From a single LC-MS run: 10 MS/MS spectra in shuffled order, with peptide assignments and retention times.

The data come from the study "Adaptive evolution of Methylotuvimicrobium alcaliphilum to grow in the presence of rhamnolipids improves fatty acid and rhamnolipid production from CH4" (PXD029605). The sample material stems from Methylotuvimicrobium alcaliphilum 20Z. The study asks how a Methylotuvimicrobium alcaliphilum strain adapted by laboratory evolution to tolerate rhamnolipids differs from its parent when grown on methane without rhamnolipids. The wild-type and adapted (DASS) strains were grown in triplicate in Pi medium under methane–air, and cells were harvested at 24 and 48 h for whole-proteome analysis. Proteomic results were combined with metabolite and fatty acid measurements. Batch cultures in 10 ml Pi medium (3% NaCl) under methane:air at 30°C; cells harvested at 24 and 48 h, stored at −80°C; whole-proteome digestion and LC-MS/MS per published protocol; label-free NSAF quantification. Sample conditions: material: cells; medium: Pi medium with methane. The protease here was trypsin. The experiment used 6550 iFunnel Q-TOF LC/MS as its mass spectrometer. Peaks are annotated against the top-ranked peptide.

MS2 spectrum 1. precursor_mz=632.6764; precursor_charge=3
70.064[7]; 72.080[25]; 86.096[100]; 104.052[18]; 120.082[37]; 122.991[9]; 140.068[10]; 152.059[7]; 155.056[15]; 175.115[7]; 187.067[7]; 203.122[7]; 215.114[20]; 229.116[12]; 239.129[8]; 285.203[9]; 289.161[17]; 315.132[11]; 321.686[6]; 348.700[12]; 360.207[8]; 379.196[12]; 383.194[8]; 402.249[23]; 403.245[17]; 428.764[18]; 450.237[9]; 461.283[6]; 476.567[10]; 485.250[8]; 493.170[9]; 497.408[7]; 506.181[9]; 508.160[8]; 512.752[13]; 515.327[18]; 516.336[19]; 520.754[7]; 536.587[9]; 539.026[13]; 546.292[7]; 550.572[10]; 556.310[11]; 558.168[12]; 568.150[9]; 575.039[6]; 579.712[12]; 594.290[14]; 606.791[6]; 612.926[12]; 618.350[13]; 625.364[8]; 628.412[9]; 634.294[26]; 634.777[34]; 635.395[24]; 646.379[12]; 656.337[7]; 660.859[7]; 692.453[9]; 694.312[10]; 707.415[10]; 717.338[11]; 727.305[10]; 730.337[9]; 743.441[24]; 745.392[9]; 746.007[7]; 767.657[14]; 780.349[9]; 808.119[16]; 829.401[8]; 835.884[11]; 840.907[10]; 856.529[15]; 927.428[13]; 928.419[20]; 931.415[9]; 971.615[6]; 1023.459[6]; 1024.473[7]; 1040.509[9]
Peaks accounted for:
- 289.161: y2
- 402.249: y3
- 515.327: y4
- 628.412: y5
- 743.441: y6
- 856.529: y7
- 428.764: y7^2
- 594.290: b6
- 780.349: b8
- 927.428: b9
- 1040.509: b10
- 1023.459: b10-NH3
- 383.194: internal PVGE
- 70.064: imm. P
- 72.080: imm. V
- 86.096: imm. L/I
- 120.082: imm. F
Top hit: NPPVGEEGFLLDLLINR (99%)
Eluted at 84.2 min

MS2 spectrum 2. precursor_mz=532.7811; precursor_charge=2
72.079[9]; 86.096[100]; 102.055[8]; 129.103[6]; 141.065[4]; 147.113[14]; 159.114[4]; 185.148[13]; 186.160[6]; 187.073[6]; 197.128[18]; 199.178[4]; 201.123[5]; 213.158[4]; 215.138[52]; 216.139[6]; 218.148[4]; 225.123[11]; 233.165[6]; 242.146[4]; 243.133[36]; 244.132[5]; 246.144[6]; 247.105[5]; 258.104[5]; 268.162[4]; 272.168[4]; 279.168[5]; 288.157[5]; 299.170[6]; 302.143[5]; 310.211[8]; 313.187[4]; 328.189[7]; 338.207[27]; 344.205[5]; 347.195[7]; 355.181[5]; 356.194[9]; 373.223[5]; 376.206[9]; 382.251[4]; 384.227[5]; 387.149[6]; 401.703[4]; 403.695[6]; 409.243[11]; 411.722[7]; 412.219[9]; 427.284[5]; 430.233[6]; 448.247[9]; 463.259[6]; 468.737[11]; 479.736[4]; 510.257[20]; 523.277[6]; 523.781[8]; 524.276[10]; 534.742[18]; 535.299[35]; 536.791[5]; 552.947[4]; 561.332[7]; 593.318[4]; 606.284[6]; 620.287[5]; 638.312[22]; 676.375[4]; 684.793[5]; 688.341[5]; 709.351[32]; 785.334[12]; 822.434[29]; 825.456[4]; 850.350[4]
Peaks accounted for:
- 147.113: y1
- 218.148: y2
- 347.195: y3
- 510.257: y4
- 638.312: y5
- 709.351: y6
- 355.181: y6^2
- 822.434: y7
- 411.722: y7^2
- 243.133: b2
- 129.103: y1-H2O
- 201.123: y2-NH3
- 225.123: b2-H2O
- 338.207: b3-H2O
- 409.243: b4-H2O
- 102.055: a1
- 215.138: a2
- 523.781: prec-H2O^2
- 524.276: prec-NH3^2
- 313.187: internal IAQ
- 86.096: imm. L/I
- 216.139: a2+i
Top hit: EIIAQYEAK (99%)
Eluted at 10.6 min

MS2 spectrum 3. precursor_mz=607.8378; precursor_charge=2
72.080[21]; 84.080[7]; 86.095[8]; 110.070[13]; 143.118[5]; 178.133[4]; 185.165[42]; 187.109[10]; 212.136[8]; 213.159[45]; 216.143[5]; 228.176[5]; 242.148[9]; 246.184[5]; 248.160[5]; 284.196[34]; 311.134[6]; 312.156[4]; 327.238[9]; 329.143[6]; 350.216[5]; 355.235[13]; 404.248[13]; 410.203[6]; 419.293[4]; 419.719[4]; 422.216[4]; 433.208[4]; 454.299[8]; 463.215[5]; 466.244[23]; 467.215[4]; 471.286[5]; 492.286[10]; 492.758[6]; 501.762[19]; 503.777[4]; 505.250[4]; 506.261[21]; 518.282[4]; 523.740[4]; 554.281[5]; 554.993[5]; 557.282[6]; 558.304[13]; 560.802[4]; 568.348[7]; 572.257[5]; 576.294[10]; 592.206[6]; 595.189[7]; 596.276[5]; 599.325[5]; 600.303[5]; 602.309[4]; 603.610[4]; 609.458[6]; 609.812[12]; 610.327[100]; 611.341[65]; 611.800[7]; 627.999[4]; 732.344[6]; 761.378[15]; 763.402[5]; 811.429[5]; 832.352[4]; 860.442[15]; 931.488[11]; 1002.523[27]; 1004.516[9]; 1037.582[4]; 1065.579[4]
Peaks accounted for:
- 404.248: y3
- 576.294: y5
- 761.378: y7
- 860.442: y8
- 931.488: y9
- 466.244: y9^2
- 1002.523: y10
- 501.762: y10^2
- 558.304: y11^2
- 213.159: b2
- 284.196: b3
- 355.235: b4
- 454.299: b5
- 568.348: b6
- 811.429: b9
- 422.216: y8-NH3^2
- 492.758: y10-H2O^2
- 185.165: a2
- 327.238: a4
- 599.325: prec-NH3^2
- 242.148: internal AAV
- 72.080: imm. V
- 84.080: imm. K-NH3
- 86.095: imm. L/I
Top hit: VLAAVNAGDKEK (99%)
Eluted at 6.9 min

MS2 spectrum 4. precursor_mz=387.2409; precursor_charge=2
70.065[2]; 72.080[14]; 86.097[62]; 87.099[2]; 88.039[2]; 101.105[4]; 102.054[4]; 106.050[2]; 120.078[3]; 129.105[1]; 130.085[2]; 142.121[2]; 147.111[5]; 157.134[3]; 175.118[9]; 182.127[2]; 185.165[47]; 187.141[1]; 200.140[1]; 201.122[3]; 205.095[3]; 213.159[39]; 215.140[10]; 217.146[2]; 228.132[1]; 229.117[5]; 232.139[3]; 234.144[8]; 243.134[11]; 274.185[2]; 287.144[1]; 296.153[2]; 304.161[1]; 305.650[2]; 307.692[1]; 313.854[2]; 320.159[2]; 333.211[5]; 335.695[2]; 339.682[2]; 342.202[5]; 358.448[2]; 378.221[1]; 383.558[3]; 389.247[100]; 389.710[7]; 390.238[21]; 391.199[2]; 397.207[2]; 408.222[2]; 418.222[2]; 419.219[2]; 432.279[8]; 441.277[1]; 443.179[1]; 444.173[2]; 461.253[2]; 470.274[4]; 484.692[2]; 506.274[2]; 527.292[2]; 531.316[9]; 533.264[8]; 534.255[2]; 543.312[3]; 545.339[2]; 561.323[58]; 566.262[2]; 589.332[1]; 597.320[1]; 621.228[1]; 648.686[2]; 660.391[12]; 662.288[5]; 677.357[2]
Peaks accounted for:
- 147.111: y1
- 234.144: y2
- 333.211: y3
- 432.279: y4
- 561.323: y5
- 660.391: y6
- 213.159: b2
- 342.202: b3
- 441.277: b4
- 130.085: y1-NH3
- 543.312: y5-H2O
- 185.165: a2
- 201.122: internal VE-CO
- 229.117: internal VE
- 72.080: imm. V
- 86.097: imm. L/I
- 102.054: imm. E
- 87.099: imm. L/I+i
Top hit: LVEVVSK (99%)
Eluted at 8.2 min

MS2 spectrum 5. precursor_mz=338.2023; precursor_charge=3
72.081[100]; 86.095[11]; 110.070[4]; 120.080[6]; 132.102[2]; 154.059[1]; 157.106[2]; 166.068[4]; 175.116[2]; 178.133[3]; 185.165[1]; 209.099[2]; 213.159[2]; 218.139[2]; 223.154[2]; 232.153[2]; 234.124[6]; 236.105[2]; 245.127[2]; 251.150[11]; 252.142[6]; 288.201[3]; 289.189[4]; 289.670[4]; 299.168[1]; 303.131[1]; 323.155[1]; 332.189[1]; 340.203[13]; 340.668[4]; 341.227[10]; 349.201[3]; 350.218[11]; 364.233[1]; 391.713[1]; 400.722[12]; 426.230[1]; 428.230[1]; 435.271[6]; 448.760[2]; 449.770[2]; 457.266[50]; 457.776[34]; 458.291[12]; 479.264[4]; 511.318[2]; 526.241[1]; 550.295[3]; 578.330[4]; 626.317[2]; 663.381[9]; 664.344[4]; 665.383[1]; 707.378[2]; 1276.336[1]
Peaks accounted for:
- 175.116: y1
- 288.201: y2
- 435.271: y3
- 218.139: y3^2
- 550.295: y4
- 663.381: y5
- 332.189: y5^2
- 400.722: y6^2
- 457.266: y7^2
- 213.159: b2
- 350.218: b3
- 232.153: b4^2
- 578.330: b5
- 289.670: b5^2
- 157.106: y1-H2O
- 391.713: y6-H2O^2
- 707.378: b6-H2O
- 185.165: a2
- 223.154: internal LH-CO
- 251.150: internal LH
- 364.233: internal LHL
- 72.081: imm. V
- 86.095: imm. L/I
- 110.070: imm. H
- 120.080: imm. F
Top hit: VLHLDFLR (99%)
Eluted at 38.0 min

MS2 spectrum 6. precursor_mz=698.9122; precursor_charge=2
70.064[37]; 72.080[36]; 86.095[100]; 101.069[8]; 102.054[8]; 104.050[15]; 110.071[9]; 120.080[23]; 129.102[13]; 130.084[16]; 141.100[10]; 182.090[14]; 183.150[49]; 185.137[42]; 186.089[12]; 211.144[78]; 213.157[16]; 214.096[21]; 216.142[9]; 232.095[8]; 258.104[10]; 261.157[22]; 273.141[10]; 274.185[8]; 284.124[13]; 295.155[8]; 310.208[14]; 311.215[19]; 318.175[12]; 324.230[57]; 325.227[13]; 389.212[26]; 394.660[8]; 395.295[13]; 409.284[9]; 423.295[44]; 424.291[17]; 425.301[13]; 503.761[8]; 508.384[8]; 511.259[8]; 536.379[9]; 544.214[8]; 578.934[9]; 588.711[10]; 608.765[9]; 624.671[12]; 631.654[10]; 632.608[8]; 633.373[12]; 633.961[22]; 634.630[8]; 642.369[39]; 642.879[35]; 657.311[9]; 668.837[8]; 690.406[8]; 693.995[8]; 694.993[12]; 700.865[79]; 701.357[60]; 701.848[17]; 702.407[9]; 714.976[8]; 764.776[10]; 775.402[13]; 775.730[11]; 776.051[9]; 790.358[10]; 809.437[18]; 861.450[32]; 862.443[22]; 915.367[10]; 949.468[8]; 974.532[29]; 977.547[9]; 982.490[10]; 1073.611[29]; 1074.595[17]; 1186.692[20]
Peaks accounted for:
- 261.157: y2
- 318.175: y3
- 389.212: y4
- 861.450: y8
- 974.532: y9
- 1073.611: y10
- 1186.692: y11
- 642.369: y12^2
- 211.144: b2
- 324.230: b3
- 423.295: b4
- 536.379: b5
- 129.102: y1-H2O
- 130.084: y1-NH3
- 633.373: y12-H2O^2
- 183.150: a2
- 508.384: a5
- 690.406: prec-NH3^2
- 70.064: imm. P
- 72.080: imm. V
- 86.095: imm. L/I
- 104.050: imm. M
Top hit: LPLVIDMILAGNK (99%)
Eluted at 78.9 min

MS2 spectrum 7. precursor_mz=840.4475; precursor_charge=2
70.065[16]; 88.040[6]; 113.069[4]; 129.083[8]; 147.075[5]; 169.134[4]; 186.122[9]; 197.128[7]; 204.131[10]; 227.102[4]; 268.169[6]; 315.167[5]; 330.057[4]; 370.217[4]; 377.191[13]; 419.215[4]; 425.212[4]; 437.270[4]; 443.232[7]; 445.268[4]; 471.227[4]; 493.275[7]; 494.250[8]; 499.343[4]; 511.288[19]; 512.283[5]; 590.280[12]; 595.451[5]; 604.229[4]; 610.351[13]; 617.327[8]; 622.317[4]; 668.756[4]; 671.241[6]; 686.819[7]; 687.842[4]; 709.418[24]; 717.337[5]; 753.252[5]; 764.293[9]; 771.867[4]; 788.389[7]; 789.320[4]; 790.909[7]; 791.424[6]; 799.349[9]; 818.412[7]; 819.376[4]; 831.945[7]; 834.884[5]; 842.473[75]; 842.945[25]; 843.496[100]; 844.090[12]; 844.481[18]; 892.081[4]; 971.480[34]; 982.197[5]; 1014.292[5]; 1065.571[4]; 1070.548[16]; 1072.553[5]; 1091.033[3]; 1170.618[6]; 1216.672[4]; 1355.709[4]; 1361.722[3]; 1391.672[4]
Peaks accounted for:
- 204.131: y2
- 590.280: y6
- 971.480: y10
- 1070.548: y11
- 1355.709: y14
- 790.909: y17^2
- 197.128: b2
- 268.169: b3
- 511.288: b6
- 610.351: b7
- 709.418: b8
- 1361.722: b15
- 186.122: y2-H2O
- 493.275: b6-H2O
- 169.134: a2
- 831.945: prec-NH3^2
- 315.167: internal AGSV
- 70.065: imm. P
- 88.040: imm. D
Top hit: VPAGSVVVPGNLPSSDGK (99%)
Eluted at 24.9 min

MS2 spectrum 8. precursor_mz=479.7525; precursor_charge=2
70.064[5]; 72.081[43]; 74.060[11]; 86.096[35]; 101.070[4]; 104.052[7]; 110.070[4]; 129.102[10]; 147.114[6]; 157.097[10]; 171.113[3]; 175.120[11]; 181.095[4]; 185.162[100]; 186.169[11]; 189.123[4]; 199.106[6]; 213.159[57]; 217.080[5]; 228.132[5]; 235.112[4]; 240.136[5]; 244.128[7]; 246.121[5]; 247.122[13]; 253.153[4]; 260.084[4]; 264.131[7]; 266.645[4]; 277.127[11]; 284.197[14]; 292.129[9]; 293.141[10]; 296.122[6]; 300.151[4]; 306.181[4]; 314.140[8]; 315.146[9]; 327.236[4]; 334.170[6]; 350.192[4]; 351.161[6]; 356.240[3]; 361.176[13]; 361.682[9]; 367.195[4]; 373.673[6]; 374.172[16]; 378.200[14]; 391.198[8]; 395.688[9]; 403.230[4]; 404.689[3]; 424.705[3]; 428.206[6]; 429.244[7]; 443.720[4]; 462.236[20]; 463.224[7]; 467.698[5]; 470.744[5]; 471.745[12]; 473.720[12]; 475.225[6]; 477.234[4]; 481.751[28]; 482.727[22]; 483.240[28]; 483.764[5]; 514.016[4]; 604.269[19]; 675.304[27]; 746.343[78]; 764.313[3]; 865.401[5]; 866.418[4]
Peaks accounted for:
- 175.120: y1
- 475.225: y4
- 604.269: y5
- 675.304: y6
- 746.343: y7
- 373.673: y7^2
- 213.159: b2
- 284.197: b3
- 185.162: a2
- 470.744: prec-H2O^2
- 171.113: internal VA
- 72.081: imm. V
- 86.096: imm. L/I
Top hit: LVAAENADR (90%)
Eluted at 6.2 min

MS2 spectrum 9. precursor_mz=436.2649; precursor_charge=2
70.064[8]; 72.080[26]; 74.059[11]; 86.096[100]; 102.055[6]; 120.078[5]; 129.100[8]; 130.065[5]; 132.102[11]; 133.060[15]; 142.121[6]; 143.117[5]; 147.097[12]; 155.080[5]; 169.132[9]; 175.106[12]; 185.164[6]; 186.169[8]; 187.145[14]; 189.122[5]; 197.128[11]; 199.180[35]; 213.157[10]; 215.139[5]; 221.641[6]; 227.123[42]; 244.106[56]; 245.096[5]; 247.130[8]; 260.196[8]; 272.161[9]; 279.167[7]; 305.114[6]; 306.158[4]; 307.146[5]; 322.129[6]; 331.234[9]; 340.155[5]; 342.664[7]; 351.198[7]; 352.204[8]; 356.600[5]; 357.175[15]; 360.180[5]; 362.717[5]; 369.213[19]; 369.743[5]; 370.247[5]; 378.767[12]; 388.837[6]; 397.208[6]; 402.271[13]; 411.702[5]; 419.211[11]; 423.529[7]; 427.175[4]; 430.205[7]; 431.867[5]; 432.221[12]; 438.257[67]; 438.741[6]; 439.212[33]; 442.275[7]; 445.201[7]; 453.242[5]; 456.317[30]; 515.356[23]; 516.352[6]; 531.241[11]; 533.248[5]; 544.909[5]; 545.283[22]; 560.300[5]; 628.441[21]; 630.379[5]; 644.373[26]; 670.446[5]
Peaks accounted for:
- 331.234: y3
- 402.271: y4
- 515.356: y5
- 628.441: y6
- 357.175: b3
- 340.155: b3-NH3
- 453.242: b4-NH3
- 86.096: imm. L/I
Top hit: DQLIAIAK (98%)
Eluted at 18.1 min

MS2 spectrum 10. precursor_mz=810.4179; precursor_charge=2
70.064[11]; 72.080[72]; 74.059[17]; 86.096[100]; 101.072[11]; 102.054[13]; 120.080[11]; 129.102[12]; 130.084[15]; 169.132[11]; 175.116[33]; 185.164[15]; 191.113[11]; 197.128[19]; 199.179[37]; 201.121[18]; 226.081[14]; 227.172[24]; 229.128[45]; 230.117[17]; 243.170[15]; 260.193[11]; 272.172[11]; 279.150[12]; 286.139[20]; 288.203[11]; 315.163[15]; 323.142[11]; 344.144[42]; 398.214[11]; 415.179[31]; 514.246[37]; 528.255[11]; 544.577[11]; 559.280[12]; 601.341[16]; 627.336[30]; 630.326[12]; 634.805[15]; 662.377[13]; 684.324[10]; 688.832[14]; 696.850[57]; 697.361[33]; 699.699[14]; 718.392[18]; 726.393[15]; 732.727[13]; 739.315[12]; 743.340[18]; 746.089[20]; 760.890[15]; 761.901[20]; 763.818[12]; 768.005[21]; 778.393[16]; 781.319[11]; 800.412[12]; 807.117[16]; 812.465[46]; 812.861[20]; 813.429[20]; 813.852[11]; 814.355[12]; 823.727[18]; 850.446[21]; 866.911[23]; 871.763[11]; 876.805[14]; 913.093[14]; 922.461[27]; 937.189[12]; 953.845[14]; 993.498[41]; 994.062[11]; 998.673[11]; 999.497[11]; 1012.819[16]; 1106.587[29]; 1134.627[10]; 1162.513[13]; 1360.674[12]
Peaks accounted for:
- 175.116: y1
- 288.203: y2
- 922.461: y7
- 993.498: y8
- 1106.587: y9
- 344.144: b3
- 415.179: b4
- 514.246: b5
- 627.336: b6
- 630.326: y11-NH3^2
- 201.121: a2
- 286.139: internal DAV
- 72.080: imm. V
- 86.096: imm. L/I
- 101.072: imm. Q
Top hit: DIDAVIADYQDLIR (99%)
Eluted at 66.0 min